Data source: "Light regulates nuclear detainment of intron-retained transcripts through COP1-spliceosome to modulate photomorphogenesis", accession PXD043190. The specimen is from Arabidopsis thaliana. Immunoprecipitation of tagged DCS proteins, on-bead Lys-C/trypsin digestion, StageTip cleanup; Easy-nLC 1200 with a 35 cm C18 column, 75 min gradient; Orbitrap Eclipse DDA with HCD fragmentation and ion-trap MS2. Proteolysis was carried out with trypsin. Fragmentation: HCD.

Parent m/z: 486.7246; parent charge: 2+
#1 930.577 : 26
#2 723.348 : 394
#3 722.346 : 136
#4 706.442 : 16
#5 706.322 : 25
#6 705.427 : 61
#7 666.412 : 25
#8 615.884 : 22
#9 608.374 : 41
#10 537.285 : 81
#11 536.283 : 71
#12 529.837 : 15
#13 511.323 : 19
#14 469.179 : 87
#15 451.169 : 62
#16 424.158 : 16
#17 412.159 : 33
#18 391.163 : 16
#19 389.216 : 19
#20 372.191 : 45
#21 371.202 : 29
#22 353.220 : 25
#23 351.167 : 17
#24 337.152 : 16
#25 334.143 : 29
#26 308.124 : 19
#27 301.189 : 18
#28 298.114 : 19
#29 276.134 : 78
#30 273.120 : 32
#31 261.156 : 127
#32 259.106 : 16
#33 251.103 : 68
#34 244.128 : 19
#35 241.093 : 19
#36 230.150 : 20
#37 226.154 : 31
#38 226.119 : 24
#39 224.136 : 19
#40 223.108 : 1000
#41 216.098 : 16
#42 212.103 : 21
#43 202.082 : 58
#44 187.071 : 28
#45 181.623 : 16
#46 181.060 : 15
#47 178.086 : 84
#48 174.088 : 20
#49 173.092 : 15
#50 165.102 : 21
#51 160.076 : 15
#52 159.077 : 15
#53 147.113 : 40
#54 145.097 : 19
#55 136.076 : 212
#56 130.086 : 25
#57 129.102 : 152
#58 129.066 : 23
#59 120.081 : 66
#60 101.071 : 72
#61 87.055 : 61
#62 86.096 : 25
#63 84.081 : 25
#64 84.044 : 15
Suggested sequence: SYGEFQNK
Match probability: 99%
Chemical formula: C43H61N11O15
Explained intensity: 60%
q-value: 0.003
Observed mass: 971.435 Da
Termini: one end was not made by the enzyme
Peaks accounted for:
imm. E-H2O 84.044
imm. K-NH3 84.081
imm. N 87.055
imm. Q 101.071
imm. F 120.081
y1-H2O 129.102
y1-NH3 130.086
imm. Y 136.076
y1 147.113
int. GE-CO 159.077
int. GE 187.071
a2 223.108
y2-NH3 244.128
b2 251.103
y2 261.156
int. FQ 276.134
b3 308.124
int. GEF 334.143
y3-H2O 371.202
y3-NH3 372.191
y3 389.216
y4 536.283
y6 722.346